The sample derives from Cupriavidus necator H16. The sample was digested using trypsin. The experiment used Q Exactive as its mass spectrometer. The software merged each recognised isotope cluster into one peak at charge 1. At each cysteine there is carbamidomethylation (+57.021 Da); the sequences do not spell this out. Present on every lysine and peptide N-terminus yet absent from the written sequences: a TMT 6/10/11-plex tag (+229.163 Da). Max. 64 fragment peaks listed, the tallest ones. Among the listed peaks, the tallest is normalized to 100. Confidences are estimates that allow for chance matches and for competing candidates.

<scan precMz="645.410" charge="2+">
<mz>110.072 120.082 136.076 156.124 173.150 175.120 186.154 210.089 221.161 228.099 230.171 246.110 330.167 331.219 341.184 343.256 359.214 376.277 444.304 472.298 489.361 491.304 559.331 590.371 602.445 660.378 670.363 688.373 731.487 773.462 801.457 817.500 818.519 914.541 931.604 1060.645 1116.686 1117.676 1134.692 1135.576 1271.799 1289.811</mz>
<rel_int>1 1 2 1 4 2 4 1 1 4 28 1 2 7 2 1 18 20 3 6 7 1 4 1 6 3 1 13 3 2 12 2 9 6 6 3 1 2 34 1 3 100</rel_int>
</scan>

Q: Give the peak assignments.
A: y1+ +K at 376.277 | y2+ +I at 489.361 | y3+ +L at 602.445 | y4+ +E at 731.487 | y5+ +S at 818.519 | y6+ +I at 931.604 | b1+ +E at 359.214 | b2+ +I at 472.298 | b3+ +S at 559.331 | b4+ +E at 688.373 | b5+ +L at 801.457 | b6+ +I at 914.541 | b4-H2O+ at 670.363 | a1+ at 331.219 | a2+ at 444.304 | a4+ at 660.378 | a5+ at 773.462 | p+ at 1289.811 | ISE internal at 330.167 | whole tag at 230.171

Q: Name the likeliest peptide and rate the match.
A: EISELIK
Confidence in the match: very strong
Other contenders: none in contention